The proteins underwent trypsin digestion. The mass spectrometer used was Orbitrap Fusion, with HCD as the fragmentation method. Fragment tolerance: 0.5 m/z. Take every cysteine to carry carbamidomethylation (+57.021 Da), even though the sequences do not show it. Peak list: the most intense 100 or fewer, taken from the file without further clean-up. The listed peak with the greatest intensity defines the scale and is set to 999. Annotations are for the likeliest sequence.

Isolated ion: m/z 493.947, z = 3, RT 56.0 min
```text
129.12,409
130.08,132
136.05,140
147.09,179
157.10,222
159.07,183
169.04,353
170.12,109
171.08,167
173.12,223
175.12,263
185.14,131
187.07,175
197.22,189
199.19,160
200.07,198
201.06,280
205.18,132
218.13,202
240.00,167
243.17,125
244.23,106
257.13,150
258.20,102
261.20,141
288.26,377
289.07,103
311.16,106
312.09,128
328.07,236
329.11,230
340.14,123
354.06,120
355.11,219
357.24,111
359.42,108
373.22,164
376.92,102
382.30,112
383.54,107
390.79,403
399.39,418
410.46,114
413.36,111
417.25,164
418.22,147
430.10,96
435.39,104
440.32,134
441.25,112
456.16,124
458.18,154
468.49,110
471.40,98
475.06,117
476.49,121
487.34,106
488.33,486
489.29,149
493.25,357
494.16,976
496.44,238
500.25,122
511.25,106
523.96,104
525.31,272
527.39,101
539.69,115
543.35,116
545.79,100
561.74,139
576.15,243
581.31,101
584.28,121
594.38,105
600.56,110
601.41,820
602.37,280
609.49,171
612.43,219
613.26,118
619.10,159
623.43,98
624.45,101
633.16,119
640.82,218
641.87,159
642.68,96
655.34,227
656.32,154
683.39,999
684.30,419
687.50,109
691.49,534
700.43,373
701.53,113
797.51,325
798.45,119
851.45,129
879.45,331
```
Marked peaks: y1 +R at 175.12, y2 +L at 288.26, y3 +E at 417.25, y4 +A at 488.33, y5 +L at 601.41, y6 +V at 700.43, y7 +P at 797.51, y7^2 at 399.39, b5 at 525.31, b6 +S at 612.43, b7 +A at 683.39, b8^2 +P at 390.79, b9 +V at 879.45, b9^2 at 440.32, a2 at 129.12, y4 isotope at 489.29, y5 isotope at 602.37, b7 isotope at 684.30, y6 isotope at 701.53, y7 isotope at 798.45
Proposed peptide: GVRPDSAPVLAELR
ID confidence: 99%
PTMs: none
Matched intensity: 35%
Bonds covered: 9 of 13
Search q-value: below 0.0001
Neutral mass: 1478.819 Da
Order taken from the database: G1-D5